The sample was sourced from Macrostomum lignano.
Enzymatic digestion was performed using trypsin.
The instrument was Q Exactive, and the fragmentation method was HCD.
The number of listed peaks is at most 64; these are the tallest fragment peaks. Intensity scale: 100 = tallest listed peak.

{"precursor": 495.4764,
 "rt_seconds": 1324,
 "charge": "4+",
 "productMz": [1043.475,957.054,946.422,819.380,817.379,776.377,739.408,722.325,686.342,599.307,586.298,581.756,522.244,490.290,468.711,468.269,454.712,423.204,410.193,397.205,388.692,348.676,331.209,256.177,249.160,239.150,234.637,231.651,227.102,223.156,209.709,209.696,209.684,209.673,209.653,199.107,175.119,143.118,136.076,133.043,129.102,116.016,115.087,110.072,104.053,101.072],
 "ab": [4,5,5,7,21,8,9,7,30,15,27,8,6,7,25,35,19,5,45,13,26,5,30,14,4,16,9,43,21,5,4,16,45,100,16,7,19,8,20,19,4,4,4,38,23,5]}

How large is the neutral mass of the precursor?
First m/z − 1.00728, then × 4: 1977.876 Da.

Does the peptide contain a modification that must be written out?
Yes, as follows: carbamidomethylation on C9.

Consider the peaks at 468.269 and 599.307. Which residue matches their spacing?
They sit 131.038 apart, and that matches methionine (M) (residue mass 131.040).

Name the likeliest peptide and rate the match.
VRPHGGGDC(cam)PEMSMHGVR
Probability correct: 99%
Also possible: none

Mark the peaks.
175.12 [y1]; 331.21 [y3]; 468.27 [y4]; 234.64 [y4²⁺]; 599.31 [y5]; 686.34 [y6]; 817.38 [y7]; 946.42 [y8]; 1043.48 [y9]; 522.24 [y9²⁺]; 256.18 [b2]; 490.29 [b4]; 776.38 [b8]; 388.69 [b8²⁺]; 468.71 [b9²⁺]; 581.76 [b11²⁺]; 239.15 [b2-NH3]; 199.11 [internal PE-CO]; 227.10 [internal PE]; 104.05 [Imm-M]; 110.07 [Imm-H]; 133.04 [Imm-C(cam)]

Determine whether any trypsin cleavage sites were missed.
No site was missed.

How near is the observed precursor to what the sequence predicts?
Referenced to the computed m/z of 495.4753, the error is +2.3 ppm.